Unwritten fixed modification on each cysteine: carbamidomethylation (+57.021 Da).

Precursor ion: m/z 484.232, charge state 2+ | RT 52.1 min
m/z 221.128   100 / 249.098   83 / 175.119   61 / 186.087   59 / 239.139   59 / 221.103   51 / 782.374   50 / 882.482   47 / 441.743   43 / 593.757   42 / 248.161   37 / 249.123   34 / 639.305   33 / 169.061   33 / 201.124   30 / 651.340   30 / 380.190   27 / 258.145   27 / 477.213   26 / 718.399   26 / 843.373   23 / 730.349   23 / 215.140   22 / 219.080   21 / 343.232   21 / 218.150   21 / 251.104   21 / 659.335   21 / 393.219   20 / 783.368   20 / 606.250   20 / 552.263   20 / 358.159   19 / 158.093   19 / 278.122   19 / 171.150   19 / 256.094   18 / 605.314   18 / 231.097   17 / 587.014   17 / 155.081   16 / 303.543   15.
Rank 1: GQMVEFEK (confidence 90%)
Modified residues: none
Calculated monoisotopic mass: 966.4481 Da
Intensity explained: 18%
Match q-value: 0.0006
Protein match: Putative carboxymethylenebutenolidase (aq_1997, O67802)
Location: 2-9
Taxon: Aquifex aeolicus
Neutral mass: 966.449 Da
Residues whose order the peaks leave open: G1-Q2, E5-K8
Fragment assignments:
b_2+: 186.087
y_6+: 782.374
b_2-NH3+: 169.061
y_5+: 651.340
y_2-H2O+: 258.145
y_4+: 552.263
a_2+: 158.093

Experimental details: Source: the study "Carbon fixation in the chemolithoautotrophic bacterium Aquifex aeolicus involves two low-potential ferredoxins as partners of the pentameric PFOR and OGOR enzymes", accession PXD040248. The sample was taken from Aquifex aeolicus. Sample conditions: strain: VF5; material: cells; medium: SME mineral medium with thiosulfate under H2/CO2; time: late exponential phase; extract: total protein extract (5% SDS), S-Trap digestion. Protease: trypsin. Fragmentation was carried out by HCD, with Q Exactive as the instrument.